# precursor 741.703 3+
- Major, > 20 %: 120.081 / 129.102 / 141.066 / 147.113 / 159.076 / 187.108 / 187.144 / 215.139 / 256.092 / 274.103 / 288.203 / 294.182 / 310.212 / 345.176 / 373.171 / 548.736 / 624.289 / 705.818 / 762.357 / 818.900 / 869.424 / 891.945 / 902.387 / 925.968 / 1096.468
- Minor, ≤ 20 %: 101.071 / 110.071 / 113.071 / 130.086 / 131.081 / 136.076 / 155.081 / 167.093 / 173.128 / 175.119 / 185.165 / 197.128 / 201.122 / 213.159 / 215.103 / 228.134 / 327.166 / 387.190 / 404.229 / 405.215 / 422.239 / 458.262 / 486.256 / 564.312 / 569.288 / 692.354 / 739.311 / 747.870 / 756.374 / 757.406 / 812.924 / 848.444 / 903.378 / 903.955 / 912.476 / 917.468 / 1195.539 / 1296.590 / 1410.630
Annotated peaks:
147.113,y1 +K
294.182,y2 +F
422.239,y3 +Q
902.387,y7
1096.468,y8 +H(+57.02)
548.736,y8²⁺
1195.539,y9 +V
1296.590,y10 +T
1410.630,y11 +N
705.818,y11²⁺
762.357,y12²⁺ +L
818.900,y13²⁺ +L
869.424,y14²⁺ +T
925.968,y15²⁺ +I
159.076,b2 +GT
274.103,b3 +D
373.171,b4 +V
486.256,b5 +I
129.102,y1-H2O
130.086,y1-NH3
404.229,y3-H2O
405.215,y3-NH3
141.066,b2-H2O
256.092,b3-H2O
569.288,b6-H2O
131.081,a2
345.176,a4
458.262,a5
173.128,TV-CO internal
185.165,VI-CO internal
187.108,DV-CO internal
187.144,IT-CO internal
197.128,IT-H2O internal
201.122,TV internal
213.159,VI internal
215.103,DV internal
215.139,IT internal
228.134,LN internal
101.071,immonium Q
110.071,immonium H
120.081,immonium F
136.076,immonium Y
Top hit: GTDVITLLNTVH(+57.02)YDSDQFK (probable)
Modifications: carbamidomethylation on H12 | Formula: C98H151N25O34 | Calculated mass: 2222.0855 Da | Intensity explained: 79% | Backbone bonds with an ion: 14 of 18 | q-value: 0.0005 | Source protein: Cytochrome P450 2F2 (Cyp2f2, P33267) | Protein's organism: Mus musculus | Measured neutral mass: 2222.087 Da | Order taken from the database: G1-T2, Y13-D16

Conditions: The sample was prepared from Mus musculus. Cleaved with trypsin.